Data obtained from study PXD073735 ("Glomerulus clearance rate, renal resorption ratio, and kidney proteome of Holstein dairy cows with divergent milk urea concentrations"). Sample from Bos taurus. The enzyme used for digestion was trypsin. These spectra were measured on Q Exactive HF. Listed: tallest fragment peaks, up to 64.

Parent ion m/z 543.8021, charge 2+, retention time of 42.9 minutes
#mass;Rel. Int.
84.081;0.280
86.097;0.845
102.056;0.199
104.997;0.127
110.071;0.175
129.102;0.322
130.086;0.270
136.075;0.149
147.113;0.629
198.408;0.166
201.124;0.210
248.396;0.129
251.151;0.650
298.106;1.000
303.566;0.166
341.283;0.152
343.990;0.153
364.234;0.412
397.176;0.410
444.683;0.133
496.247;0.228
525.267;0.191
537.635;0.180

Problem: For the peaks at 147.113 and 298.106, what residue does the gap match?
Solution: The separation is 150.993, consistent with cysteine (C) with trioxidation at residue mass 150.994.

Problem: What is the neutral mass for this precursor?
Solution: 1085.590 Da, i.e. (m/z − 1.00728) × 2.

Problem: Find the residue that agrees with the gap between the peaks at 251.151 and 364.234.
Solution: Difference 113.083, in line with leucine or isoleucine (L/I) (residue mass 113.084).

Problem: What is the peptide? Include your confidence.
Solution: LHIVQVVC[Trioxidation]K (prob. 90%)

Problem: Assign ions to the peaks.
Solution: 84.081 immonium K-NH3, 86.097 immonium L/I, 110.071 immonium H, 129.102 y1-H2O, 130.086 y1-NH3, 147.113 y1, 251.151 b2, 298.106 y2, 364.234 b3, 397.176 y3, 496.247 y4

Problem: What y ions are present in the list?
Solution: y1, y2, y3 and y4.

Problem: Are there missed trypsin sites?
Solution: No site was missed.

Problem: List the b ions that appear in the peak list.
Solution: b2 and b3.

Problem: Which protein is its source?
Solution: Chloride intracellular channel protein 1 (CLIC1, Q5E9B7), residues 184 to 192 (shared; other genes: 1).